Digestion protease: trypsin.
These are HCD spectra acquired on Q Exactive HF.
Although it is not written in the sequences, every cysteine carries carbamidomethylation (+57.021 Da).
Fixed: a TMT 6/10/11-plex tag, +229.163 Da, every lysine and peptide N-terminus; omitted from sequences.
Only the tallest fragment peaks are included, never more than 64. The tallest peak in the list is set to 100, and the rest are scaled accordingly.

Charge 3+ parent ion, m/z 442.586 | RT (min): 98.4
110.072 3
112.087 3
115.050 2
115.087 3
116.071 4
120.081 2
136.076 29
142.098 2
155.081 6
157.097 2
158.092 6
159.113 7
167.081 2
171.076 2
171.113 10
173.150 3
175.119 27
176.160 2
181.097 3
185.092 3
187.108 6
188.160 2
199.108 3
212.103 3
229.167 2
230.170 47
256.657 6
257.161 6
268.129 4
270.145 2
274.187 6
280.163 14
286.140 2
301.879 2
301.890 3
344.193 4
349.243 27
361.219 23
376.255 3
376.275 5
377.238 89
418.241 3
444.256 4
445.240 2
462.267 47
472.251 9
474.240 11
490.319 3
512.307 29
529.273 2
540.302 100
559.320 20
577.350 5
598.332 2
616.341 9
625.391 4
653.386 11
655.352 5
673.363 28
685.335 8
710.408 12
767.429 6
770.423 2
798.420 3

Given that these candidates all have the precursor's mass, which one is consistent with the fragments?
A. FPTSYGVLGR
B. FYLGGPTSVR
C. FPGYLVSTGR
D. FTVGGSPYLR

(B)

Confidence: 99%
Explained peaks:
mz,ion
540.302,b2
377.238,b1
230.170,cleaved tag
462.267,y4
512.307,a2
136.076,imm. Y
673.363,y7
349.243,a1
175.119,y1
361.219,y3
559.320,y5
280.163,y5++
710.408,b4
653.386,b3
171.113,int(LG)
616.341,y6
159.113,int(SV-CO)
257.161,y2-NH3
767.429,b5
155.081,int(GP)
158.092,y1-NH3
274.187,y2
187.108,int(SV)
655.352,y7-H2O
268.129,int(PTS-H2O)
625.391,a3
444.256,y4-H2O
344.193,y3-NH3
199.108,int(PT)
181.097,int(PT-H2O)
112.087,imm. R-NH3
212.103,int(GGP)
598.332,y6-H2O
445.240,y4-NH3
115.050,int(GG)
286.140,int(PTS)
120.081,imm. F